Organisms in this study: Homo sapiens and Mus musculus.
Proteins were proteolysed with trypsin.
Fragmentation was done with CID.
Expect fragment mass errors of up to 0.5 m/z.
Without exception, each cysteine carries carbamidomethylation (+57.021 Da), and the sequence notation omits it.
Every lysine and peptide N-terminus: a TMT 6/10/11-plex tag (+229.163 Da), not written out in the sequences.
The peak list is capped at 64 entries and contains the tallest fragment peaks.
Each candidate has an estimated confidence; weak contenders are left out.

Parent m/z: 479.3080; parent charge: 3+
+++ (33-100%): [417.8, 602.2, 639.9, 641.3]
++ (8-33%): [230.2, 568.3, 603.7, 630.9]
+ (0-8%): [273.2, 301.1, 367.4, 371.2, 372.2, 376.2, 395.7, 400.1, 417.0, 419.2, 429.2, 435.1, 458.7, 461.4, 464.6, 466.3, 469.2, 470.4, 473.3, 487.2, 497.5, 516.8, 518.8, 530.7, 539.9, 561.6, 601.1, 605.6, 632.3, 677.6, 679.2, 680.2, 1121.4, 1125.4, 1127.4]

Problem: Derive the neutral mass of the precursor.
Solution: Subtract 1.00728 from the m/z and multiply the result by 3: 1434.902 Da.

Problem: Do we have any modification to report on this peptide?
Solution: Modifications to report: none.

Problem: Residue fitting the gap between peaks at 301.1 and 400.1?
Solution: Observed difference: 99.0. Matching residue: valine (V). Residue mass: 99.1.

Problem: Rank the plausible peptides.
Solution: AVSDTKK
ID confidence: confident

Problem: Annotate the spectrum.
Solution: 417.8 is y3^2+, 602.2 is b4, 568.3 is y6^2+, 518.8 is y5^2+, 473.3 is precursor-H2O^3+, 301.1 is b1, 530.7 is b6^2+, 376.2 is y1, 400.1 is b2, 466.3 is y4-H2O^2+, 273.2 is a1

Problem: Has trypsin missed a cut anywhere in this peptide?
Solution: Yes: after K6 (1 in all).

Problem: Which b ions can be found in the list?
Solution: b1, b2, b4 and b6.

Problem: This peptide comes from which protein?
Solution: Syntaxin-1A (STX1A, Q16623, Homo sapiens), residues 247 to 253 (not unique: other genes encoding it, 3).

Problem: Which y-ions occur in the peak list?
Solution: y1, y3, y5 and y6.